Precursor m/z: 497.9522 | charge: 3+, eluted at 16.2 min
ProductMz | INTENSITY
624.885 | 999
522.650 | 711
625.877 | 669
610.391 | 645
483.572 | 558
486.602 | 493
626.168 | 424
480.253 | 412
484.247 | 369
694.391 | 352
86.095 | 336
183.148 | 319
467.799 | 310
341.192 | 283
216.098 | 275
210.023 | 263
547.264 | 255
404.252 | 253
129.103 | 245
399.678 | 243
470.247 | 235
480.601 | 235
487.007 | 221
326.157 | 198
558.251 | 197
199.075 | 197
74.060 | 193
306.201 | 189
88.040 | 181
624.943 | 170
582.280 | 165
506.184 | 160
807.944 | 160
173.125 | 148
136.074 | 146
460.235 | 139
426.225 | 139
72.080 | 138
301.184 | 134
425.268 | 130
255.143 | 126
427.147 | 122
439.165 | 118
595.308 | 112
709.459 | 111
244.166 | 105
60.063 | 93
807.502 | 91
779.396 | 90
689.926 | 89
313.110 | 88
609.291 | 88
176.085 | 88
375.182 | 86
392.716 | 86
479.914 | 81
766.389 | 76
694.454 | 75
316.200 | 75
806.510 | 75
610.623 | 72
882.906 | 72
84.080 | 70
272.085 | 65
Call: NESNLKPVPIVGPK
How sure: 0.99
Modified residues: none
Calculated mass: 1490.8457 Da
Mass error: -7.3 ppm
Share of listed intensity explained: 26%
Bond coverage: 8 of 13
Measured neutral mass: 1490.835 Da
Order not fixed by the main ion series: N1-E2, S3-L5, P9-V11
Assigned peaks:
* 74.060 = y1²⁺ +K
* 244.166 = y2 +P
* 301.184 = y3 +G
* 610.391 = y6 +PIV
* 709.459 = y7 +V
* 806.510 = y8 +P
* 624.885 = y12²⁺
* 558.251 = b5
* 129.103 = y1-H2O
* 313.110 = b3-H2O
* 216.098 = a2
* 72.080 = imm(V)
* 84.080 = imm(K-NH3)
* 86.095 = imm(L/I)

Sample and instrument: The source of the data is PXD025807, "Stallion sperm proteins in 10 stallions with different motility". The sample analysed here came from Equus caballus. Conditions of this sample: material: spermatozoa; method: reversed-phase UHPLC, positive ESI, Q-TOF, auto MS/MS, label-free. The proteins were cleaved with trypsin. Fragmentation mode: CID.